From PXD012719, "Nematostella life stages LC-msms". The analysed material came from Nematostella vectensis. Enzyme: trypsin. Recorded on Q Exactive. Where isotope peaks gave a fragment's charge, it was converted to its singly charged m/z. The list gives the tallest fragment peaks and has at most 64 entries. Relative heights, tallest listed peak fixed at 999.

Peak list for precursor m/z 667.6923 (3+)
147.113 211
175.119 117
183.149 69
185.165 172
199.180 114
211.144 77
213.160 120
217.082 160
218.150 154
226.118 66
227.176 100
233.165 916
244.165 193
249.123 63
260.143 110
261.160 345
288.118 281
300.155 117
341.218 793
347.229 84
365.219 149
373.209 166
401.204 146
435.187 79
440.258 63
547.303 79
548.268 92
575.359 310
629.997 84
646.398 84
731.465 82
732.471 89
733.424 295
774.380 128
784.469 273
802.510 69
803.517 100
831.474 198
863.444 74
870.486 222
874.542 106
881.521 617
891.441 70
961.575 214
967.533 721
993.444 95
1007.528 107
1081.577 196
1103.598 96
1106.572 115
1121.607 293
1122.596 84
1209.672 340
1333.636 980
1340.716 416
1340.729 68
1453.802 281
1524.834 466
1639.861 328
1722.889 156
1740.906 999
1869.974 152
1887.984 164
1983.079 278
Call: LFTDAIMKNPHSAPLFAK
Certainty: firm
Modifications: none
Theoretical neutral mass: 2000.0554 Da
Error: -0.1 ppm
Neutral mass: 2000.055 Da
Fragment assignments: 147.113 = y1; 183.149 = int(PL-CO); 211.144 = int(PL); 217.082 = int(TD); 218.150 = y2; 233.165 = a2; 249.123 = int(FT); 260.143 = int(MK); 261.160 = b2; 288.118 = int(TDA); 300.155 = int(DAI); 365.219 = y3; 401.204 = int(TDAI); 435.187 = int(FTDA); 548.268 = b5; 575.359 = y5; 629.997 = y17+++; 646.398 = y6; 733.424 = y7; 774.380 = b7-H2O; 870.486 = y8; 967.533 = y9; 1081.577 = y10; 1209.672 = y11; 1340.716 = y12; 1453.802 = y13; 1524.834 = y14; 1639.861 = y15; 1722.889 = y16-H2O; 1740.906 = y16; 1869.974 = y17-H2O; 1887.984 = y17